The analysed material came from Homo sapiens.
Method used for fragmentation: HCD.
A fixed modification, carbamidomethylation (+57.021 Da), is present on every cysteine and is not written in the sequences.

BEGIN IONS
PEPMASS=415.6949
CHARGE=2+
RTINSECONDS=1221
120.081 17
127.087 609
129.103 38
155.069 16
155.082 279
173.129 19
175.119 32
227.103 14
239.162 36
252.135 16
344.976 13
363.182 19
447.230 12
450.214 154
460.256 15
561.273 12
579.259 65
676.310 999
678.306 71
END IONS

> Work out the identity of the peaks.
175.119 y1 +R
363.182 y3 +MG
450.214 y4 +S
579.259 y5 +E
676.310 y6 +P
155.082 b2 +GP
252.135 b3 +P
127.087 a2
227.103 internal-PE

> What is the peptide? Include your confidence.
* GPPESMGR [99%]

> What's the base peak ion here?
At m/z 676.310: y6, corresponding to the last 6 residues (PESMGR), charge 1+.

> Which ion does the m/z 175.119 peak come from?
The peak at m/z 175.119 belongs to y1, i.e. the last residue (R), charge 1+.

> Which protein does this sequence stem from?
Rab GDP dissociation inhibitor alpha (GDI1, P31150), residues 61 to 68.

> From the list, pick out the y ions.
y1, y3, y4, y5 and y6.